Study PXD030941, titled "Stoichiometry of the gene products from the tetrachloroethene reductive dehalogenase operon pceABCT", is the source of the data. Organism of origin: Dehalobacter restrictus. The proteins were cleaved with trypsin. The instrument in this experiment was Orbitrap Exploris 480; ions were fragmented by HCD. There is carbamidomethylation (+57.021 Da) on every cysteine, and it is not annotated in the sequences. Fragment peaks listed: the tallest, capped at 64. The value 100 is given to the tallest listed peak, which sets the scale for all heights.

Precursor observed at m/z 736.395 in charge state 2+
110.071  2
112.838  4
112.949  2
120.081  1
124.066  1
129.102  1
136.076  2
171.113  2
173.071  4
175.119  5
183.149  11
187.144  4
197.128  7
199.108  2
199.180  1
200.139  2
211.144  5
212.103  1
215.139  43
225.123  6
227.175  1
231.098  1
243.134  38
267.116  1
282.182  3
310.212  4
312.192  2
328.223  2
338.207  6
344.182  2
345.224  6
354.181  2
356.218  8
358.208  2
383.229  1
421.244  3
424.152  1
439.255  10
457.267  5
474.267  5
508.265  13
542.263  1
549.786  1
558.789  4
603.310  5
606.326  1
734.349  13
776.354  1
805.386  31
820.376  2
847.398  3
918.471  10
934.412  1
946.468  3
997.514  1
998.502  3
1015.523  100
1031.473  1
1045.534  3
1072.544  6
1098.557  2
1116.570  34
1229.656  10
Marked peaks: 175.12 is y1 +R, 345.22 is y3 +GL, 474.27 is y4 +E, 603.31 is y5 +E, 734.35 is y6 +M, 805.39 is y7 +A, 918.47 is y8 +I, 1015.52 is y9 +P, 508.27 is y9^2+, 1116.57 is y10 +T, 558.79 is y10^2+, 1229.66 is y11 +I, 243.13 is b2 +EL, 356.22 is b3 +I, 457.27 is b4 +T, 997.51 is y9-18, 998.50 is y9-17, 1098.56 is y10-18, 549.79 is y10-18^2+, 606.33 is y11-18^2+, 225.12 is b2-18, 338.21 is b3-18, 439.26 is b4-18, 215.14 is a2, 328.22 is a3, 171.11 is int GL, 183.15 is int PI-28, 199.11 is int TP, 199.18 is int LI-28, 211.14 is int PI, 227.18 is int LI, 282.18 is int PIA, 312.19 is int ITP, 383.23 is int TPIA, 542.26 is int PIAME
Peptide call: ELITPIAMEEGLR
Estimated confidence: confident, 99%
Theoretical neutral mass: 1470.7752 Da
Explained intensity: 86%
Species: Dehalobacter restrictus
Peptide ends: one end was not made by the enzyme
Order not fixed by the main ion series: E1-L2, G11-L12